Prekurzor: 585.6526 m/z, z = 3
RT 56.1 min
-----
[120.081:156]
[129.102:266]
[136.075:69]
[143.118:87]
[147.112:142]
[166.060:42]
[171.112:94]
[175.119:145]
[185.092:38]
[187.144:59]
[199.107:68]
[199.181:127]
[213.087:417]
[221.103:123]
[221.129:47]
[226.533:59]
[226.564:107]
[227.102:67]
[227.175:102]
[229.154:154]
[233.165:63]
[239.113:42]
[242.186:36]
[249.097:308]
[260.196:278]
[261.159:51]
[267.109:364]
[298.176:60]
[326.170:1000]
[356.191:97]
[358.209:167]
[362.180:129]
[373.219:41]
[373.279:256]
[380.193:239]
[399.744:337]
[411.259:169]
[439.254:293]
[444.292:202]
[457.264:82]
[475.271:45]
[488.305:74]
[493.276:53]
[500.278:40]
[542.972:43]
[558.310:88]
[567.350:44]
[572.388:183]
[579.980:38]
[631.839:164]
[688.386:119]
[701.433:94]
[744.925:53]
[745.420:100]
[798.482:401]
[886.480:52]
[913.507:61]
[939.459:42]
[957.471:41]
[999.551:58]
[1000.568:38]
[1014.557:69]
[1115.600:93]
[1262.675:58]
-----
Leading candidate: EHLIFTTDPEKGVLR
Confidence: uncertain
Alternative assignments: EHIIFTTDPEKGVLR [uncertain]
Neutral mass: 1753.936 Da
What each peak is, taking the likeliest candidate: [(120.081, "F immonium"), (175.119, "y1"), (185.092, "int. DP-CO"), (199.107, "int. PE-CO"), (199.181, "int. LI-CO"), (213.087, "int. DP"), (227.102, "int. PE"), (227.175, "int. LI"), (233.165, "int. IF-CO"), (239.113, "a2"), (249.097, "b2-H2O"), (261.159, "int. IF"), (267.109, "b2"), (362.180, "b3-H2O"), (380.193, "b3"), (399.744, "y7(2+)"), (444.292, "y4"), (457.264, "y8(2+)"), (475.271, "b4-H2O"), (493.276, "b4"), (558.310, "y10(2+)"), (572.388, "y5"), (579.980, "precursor-NH3(3+)"), (631.839, "y11(2+)"), (688.386, "y12(2+)"), (701.433, "y6"), (744.925, "y13(2+)"), (798.482, "y7"), (913.507, "y8"), (939.459, "b8-H2O"), (957.471, "b8"), (1014.557, "y9"), (1115.600, "y10"), (1262.675, "y11")]

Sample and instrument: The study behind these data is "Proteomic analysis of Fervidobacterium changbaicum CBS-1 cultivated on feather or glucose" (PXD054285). Origin (species): Fervidobacterium changbaicum. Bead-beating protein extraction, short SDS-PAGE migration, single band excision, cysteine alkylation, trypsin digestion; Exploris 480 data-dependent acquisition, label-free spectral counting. Recorded for this sample: strain: CBS-1; genome: CP026721. Proteins were proteolysed with trypsin. Instrument: Orbitrap Exploris 480.